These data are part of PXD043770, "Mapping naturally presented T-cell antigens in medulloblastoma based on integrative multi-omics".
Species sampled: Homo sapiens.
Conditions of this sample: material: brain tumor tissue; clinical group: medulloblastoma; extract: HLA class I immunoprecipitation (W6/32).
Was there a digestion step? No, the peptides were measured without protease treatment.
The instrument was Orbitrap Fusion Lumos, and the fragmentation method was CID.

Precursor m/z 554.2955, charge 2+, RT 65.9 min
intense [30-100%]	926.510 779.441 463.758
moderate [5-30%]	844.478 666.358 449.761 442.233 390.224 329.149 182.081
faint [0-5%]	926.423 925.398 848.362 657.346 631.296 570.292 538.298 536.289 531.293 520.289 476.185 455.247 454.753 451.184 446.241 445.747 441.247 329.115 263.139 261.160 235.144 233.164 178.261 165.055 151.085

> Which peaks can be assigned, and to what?
- 463.758: b8²⁺
- 779.441: b7
- 926.510: b8
- 329.149: y2
- 390.224: b7²⁺
- 666.358: b6
- 182.081: y1
- 442.233: y3
- 454.753: b8-H2O²⁺
- 455.247: b8-NH3²⁺
- 538.298: b5
- 570.292: y4
- 261.160: internal-LF
- 520.289: b5-H2O
- 233.164: internal-LF-CO

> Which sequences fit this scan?
HLSSLQLFY
Match probability: 0.99